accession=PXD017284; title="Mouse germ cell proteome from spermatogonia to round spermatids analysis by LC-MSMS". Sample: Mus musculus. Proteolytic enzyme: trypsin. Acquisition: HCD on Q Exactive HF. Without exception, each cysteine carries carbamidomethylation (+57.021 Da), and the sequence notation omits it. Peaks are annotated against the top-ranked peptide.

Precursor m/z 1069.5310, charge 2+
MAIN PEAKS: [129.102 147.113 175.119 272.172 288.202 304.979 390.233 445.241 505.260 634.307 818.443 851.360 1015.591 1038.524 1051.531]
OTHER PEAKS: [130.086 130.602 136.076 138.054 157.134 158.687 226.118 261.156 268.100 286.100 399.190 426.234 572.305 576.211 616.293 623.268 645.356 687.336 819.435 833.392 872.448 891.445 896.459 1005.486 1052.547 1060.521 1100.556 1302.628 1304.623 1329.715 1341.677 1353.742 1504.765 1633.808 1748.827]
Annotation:
147.113 y1
390.233 y4
505.260 y5
634.307 y6
891.445 y9
1038.524 y10
572.305 b6
687.336 b7
872.448 b9
1100.556 b11
1504.765 b15
1633.808 b16
1748.827 b17
129.102 y1-H2O
130.086 y1-NH3
616.293 y6-H2O
896.459 y17-H2O++
157.134 a2
1060.521 p-H2O++
Suggested sequence: AIGSKDDGKLDFSAVEN[Deamidated]GSVK (probable)
Bond coverage: 9 of 20; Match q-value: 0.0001; Protein match: Serine/threonine-protein kinase VRK1 (Vrk1, Q80X41); Location: 330-350